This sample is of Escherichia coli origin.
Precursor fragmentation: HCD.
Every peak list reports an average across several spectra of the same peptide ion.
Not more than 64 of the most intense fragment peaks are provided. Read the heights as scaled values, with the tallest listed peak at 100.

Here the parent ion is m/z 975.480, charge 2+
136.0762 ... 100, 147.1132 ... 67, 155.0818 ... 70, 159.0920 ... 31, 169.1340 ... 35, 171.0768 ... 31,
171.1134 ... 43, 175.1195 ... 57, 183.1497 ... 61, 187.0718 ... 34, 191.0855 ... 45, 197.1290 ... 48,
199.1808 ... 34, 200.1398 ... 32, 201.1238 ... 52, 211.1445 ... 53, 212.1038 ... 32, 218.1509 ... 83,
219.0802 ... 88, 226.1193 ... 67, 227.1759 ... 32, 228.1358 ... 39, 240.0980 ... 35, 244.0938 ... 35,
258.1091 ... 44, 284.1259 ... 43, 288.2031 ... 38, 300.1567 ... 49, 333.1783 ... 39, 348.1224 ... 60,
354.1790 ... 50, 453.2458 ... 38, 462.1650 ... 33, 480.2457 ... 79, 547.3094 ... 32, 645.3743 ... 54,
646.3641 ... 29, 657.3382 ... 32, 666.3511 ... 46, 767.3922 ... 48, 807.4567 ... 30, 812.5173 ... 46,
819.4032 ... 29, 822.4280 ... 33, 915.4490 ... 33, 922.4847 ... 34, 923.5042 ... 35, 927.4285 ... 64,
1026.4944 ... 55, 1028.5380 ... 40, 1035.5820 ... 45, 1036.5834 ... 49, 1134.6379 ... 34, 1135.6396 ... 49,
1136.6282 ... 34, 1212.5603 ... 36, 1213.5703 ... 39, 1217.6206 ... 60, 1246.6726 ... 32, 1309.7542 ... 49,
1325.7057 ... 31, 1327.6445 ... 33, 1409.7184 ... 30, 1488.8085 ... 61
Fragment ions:
147.1132: y1
218.1509: y2
547.3094: y5
807.4567: y7
922.4847: y8
1035.5820: y9
1134.6379: y10
219.0802: b2
348.1224: b3
200.1398: y2-H2O
201.1238: y2-NH3
155.0818: b2-CH4SO
284.1259: b3-CH4SO
191.0855: a2
300.1567: int(DLA)
354.1790: int(PQQ)
453.2458: int(PQQV)
1036.5834: y9 isotope
Peptide: M(ox)AEN(deam)PQQVLDFLTDLAK
Confidence in the match: tentative
Competing matches: M(ox)AENPQ(deam)QVLDFLTDLAK [speculative]; M(ox)AENPQQ(deam)VLDFLTDLAK [speculative]
Localization is not certain.
Protein match: Oligopeptidase A (prlC, P27298)
Residues: 287-303
Organism: Escherichia coli